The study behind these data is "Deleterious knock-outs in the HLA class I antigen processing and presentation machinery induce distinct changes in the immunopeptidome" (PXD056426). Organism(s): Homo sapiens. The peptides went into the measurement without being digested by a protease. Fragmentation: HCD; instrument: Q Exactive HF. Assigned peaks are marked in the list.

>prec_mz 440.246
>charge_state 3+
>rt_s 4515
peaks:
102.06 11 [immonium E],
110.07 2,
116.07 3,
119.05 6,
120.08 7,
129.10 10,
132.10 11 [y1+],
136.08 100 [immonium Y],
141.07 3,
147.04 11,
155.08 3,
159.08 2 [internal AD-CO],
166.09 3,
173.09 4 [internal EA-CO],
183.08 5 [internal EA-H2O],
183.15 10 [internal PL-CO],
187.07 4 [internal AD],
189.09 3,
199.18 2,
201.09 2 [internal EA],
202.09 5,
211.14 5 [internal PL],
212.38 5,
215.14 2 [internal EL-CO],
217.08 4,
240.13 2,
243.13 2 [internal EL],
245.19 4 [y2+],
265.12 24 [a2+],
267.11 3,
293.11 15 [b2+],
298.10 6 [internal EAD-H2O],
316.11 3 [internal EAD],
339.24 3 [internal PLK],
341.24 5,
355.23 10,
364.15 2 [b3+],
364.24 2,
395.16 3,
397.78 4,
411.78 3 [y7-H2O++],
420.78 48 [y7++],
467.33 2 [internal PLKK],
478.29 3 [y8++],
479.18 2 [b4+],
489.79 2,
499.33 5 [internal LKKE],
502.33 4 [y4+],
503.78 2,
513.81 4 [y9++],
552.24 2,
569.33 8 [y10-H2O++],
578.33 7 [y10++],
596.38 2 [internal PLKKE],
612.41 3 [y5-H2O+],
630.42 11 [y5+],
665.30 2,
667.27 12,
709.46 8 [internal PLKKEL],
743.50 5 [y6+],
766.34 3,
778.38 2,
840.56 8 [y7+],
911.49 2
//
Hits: {"YEADPLKKELL": 0.99}
Modifications: none | Chemical formula: C61H99N13O19 | Bonds covered: 9 of 10 | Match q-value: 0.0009 | Taxon: Homo sapiens | Measured neutral mass: 1317.716 Da | Order taken from the database: K8-E9